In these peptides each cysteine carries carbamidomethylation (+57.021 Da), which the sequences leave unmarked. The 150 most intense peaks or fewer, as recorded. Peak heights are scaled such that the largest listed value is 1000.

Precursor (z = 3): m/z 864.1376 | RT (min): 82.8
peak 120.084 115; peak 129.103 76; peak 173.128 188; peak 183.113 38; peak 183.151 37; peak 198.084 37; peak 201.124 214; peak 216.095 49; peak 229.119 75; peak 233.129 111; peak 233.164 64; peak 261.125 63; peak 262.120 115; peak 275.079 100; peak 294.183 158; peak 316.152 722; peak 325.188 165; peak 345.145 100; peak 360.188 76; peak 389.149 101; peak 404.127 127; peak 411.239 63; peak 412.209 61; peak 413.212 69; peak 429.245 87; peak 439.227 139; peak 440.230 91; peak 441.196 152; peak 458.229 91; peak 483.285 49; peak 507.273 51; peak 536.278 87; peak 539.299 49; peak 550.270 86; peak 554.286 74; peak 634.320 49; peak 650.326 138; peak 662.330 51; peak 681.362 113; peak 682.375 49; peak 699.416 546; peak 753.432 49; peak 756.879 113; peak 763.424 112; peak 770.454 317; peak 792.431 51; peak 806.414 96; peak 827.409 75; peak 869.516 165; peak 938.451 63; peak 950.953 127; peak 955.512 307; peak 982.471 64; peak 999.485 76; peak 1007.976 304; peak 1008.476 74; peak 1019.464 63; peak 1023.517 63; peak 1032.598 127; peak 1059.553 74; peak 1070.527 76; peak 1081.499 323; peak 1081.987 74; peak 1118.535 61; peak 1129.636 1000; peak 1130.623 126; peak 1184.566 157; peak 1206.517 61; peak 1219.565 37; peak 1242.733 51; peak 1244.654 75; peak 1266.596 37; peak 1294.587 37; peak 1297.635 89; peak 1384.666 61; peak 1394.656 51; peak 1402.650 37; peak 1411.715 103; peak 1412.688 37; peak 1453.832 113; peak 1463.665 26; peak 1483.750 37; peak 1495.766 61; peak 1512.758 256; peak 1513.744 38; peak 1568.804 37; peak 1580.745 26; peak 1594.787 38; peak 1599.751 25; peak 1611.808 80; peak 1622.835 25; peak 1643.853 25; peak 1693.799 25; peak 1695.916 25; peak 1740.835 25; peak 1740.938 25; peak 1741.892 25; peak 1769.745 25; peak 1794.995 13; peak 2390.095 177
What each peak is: y7 699.416, y8 770.454, y9 869.516, y10 1032.598, y11 1129.636, y12 1242.733, y14 1453.832, y16 1695.916, y17 1794.995, b2 216.095, b3 345.145, b4 458.229, y7-NH3 682.375, y8-NH3 753.432, b2-H2O 198.084, b4-NH3 441.196, b5-NH3 554.286, b6-H2O 681.362, int. QPV 325.188, int. PVQNPN 650.326
Best hit: QSEILQPVQNPNLPYVAPISGGLR
Confidence in the match: secure
Chemical formula: C116H188N32O35 | Error: -0.2 ppm | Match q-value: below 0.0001 | Neutral mass: 2589.391 Da | Order not shown by the fragments: Q1-S2, L5-P7, Q9-N10, P11-N12, P18-R24

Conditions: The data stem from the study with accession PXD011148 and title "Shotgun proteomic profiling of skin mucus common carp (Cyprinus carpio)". Source organism: Cyprinus carpio. Recorded for this sample: material: skin mucus; treatment: non-exposed control; group: non-exposed control. Digestion: trypsin. Mass spectrometer: TripleTOF 5600.